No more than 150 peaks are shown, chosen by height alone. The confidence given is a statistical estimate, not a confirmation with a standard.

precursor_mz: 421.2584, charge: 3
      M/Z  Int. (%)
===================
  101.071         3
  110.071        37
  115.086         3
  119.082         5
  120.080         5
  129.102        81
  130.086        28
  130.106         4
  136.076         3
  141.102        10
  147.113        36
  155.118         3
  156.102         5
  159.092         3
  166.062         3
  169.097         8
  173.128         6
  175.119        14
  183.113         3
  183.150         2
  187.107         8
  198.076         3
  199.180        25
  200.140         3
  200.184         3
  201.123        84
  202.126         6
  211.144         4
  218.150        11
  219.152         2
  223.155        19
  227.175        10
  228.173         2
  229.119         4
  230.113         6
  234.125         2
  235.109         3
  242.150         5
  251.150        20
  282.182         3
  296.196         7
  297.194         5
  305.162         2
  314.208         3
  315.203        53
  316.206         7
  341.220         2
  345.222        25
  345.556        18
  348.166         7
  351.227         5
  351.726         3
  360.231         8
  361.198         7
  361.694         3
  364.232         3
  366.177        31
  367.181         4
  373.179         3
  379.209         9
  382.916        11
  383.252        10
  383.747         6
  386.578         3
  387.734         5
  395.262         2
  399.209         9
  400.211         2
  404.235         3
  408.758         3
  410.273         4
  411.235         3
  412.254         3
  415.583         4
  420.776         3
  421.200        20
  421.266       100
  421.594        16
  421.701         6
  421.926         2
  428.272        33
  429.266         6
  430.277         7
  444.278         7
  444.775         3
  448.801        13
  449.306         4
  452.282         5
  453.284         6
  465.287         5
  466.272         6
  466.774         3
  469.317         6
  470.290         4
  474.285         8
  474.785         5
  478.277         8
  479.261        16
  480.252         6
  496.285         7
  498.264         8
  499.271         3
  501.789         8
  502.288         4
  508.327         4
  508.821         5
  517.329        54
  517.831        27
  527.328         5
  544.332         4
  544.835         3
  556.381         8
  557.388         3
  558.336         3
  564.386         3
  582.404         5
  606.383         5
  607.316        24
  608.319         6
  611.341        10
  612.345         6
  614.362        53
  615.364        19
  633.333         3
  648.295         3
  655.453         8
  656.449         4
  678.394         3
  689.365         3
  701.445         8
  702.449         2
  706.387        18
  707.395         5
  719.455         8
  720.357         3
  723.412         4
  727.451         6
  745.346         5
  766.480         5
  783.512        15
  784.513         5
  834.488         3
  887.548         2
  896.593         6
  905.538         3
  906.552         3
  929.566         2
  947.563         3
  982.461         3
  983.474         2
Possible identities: {"DIHIQVKLPAK": "99%"}
Modifications: none; Formula: C58H100N16O15; Theoretical neutral mass: 1260.7554 Da; Explained intensity: 57%; Bonds covered: 10 of 10; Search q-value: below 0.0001; Protein match: Aspartate--tRNA(Asp/Asn) ligase (aspS, B2UKU7); Taxon: Akkermansia muciniphila; Order not fixed by the main ion series: none
Identified fragments: 147.11 y1, 218.15 y2, 315.20 y3, 556.38 y5, 655.45 y6, 783.51 y7, 896.59 y8, 448.80 y8^2, 517.33 y9^2, 345.22 y9^3, 382.92 y10^3, 229.12 b2, 366.18 b3, 479.26 b4, 607.32 b5, 706.39 b6, 834.49 b7, 947.56 b8, 474.29 b8^2, 558.34 b10^2, 129.10 y1-H2O, 130.09 y1-NH3, 200.14 y2-H2O, 297.19 y3-H2O, 410.27 y4-H2O, 766.48 y7-NH3, 383.75 y7-NH3^2, 508.82 y9-NH3^2, 348.17 b3-H2O, 689.37 b6-NH3, 929.57 b8-H2O, 465.29 b8-H2O^2, 201.12 a2, 678.39 a6, 415.58 precursor-NH3^3, 141.10 internal PA-CO, 169.10 internal PA, 183.15 internal LP-CO, 211.14 internal LP, 223.16 internal IH-CO, 242.15 internal IQ, 251.15 internal IH, 282.18 internal LPA, 341.22 internal IQV, 364.23 internal IHI, 379.21 internal HIQ, 478.28 internal HIQV, 101.07 Q immonium, 110.07 H immonium, 130.11 y1-H2O+i, 202.13 a2+i, 219.15 y2+i, 316.21 y3+i, 345.56 y9^3+i, 367.18 b3+i, 383.25 y10^3+i, 449.31 y8^2+i, 474.79 b8^2+i, 517.83 y9^2+i, 557.39 y5+i, 608.32 b5+i, 707.40 b6+i, 784.51 y7+i
Likely co-fragmented peptide: LLSVPVGR (2+, m/z 420.77): 175.12 y1, 227.18 b2, 314.21 b3, 527.33 y5, 614.36 y6, 727.45 y7

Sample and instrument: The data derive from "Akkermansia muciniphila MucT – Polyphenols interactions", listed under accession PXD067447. The sample was sourced from Akkermansia muciniphila ATCC BAA-835. Recorded for this sample: strain: MucT (ATCC BAA-835); material: cells; medium: basal medium; treatment: vehicle control; time: 12 h. Protease used: trypsin. Fragment spectra were generated by HCD and measured on Orbitrap Exploris 480.